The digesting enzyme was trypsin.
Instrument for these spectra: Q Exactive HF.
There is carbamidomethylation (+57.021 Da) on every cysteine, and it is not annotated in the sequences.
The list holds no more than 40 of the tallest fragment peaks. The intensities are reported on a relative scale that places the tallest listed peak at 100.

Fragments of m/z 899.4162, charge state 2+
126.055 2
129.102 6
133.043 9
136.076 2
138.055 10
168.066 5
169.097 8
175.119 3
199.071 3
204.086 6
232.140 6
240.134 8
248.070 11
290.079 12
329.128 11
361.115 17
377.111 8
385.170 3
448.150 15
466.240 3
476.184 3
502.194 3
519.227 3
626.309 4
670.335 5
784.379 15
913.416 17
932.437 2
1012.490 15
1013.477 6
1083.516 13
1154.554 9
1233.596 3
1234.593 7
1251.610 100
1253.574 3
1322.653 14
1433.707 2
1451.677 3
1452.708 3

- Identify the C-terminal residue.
  It is arginine (R).

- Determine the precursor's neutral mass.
  That works out to 1796.818 Da: (m/z − 1.00728) × 2.

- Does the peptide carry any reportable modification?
  No, nothing to report.

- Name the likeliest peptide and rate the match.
  1. VSCEAPAAVENGFYAGR [0.99]

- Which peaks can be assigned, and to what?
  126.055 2 ?
129.102 6 ?
133.043 9 immonium C(cam)
136.076 2 immonium Y
138.055 10 ?
168.066 5 ?
169.097 8 b2-H2O
175.119 3 y1
199.071 3 ?
204.086 6 ?
232.140 6 y2
240.134 8 APA internal
248.070 11 SC internal
290.079 12 CE internal
329.128 11 b3-H2O
361.115 17 CEA internal
377.111 8 SCE internal
385.170 3 ?
448.150 15 SCEA internal
466.240 3 y4
476.184 3 b4
502.194 3 ?
519.227 3 ?
626.309 4 y12 2+
670.335 5 y6
784.379 15 y7
913.416 17 y8
932.437 2 ?
1012.490 15 y9
1013.477 6 ?
1083.516 13 y10
1154.554 9 y11
1233.596 3 y12-H2O
1234.593 7 y12-NH3
1251.610 100 y12
1253.574 3 ?
1322.653 14 y13
1433.707 2 y14-H2O
1451.677 3 y14
1452.708 3 ?

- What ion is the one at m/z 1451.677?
  m/z 1451.677, ion y14, the last 14 residues (EAPAAVENGFYAGR), charge 1+.